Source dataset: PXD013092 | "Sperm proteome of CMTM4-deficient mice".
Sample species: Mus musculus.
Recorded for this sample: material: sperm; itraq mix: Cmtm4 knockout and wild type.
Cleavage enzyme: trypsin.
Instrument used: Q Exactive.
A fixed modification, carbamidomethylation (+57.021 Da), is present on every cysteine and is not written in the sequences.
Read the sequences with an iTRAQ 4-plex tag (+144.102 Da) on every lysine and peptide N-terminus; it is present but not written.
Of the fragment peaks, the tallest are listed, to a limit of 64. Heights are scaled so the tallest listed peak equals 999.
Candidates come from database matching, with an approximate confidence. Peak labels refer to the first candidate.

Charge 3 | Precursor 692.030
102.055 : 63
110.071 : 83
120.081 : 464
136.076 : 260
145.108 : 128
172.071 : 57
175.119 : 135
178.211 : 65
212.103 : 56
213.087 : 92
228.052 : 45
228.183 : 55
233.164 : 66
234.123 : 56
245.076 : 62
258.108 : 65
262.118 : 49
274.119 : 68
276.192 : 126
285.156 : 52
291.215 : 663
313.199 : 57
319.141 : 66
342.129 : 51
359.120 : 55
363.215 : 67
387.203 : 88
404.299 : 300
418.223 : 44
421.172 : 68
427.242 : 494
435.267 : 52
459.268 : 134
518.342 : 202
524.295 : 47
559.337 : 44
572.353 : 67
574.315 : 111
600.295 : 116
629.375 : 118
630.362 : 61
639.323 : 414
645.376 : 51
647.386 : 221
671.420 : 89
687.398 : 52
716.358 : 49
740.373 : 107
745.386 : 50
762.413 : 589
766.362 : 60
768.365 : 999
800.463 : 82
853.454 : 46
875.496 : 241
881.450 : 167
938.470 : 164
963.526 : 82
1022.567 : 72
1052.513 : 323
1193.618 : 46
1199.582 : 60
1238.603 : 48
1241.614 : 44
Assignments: y1 +K 291.215, y2 +L 404.299, y3 +N 518.342, y4 +E 647.386, y5 +D 762.413, y6 +I 875.496, y7 +F 1022.567, y9 +GN 1193.618, b2 +PA 313.199, b3 +N 427.242, b4 +P 524.295, b5 +D 639.323, b6 +E 768.365, b7 +I 881.450, b8 +G 938.470, b9 +N 1052.513, b10 +F 1199.582, y4-18 629.375, y4-17 630.362, y5-17 745.386, a6 740.373, a7 853.454, GN internal 172.071, NP internal 212.103, PD internal 213.087, NF-28 internal 234.123, DE internal 245.076, NF internal 262.118, IGN internal 285.156, GNF internal 319.141, PDE internal 342.129, DEN internal 359.120, immonium E 102.055, immonium F 120.081, intact tag 145.108
Proposed peptide: PANPDEIGNFIDENLK - near certain, 99%
Mods: only the fixed ones
Molecular formula: C86[13C]6H144N22[15N]2O30
Calculated mass: 2073.0622 Da
Share of listed intensity explained: 74%
Bond coverage: 14 of 15
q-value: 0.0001
Taxon: Mus musculus
Precursor neutral mass: 2073.068 Da
Order taken from the database: P1-A2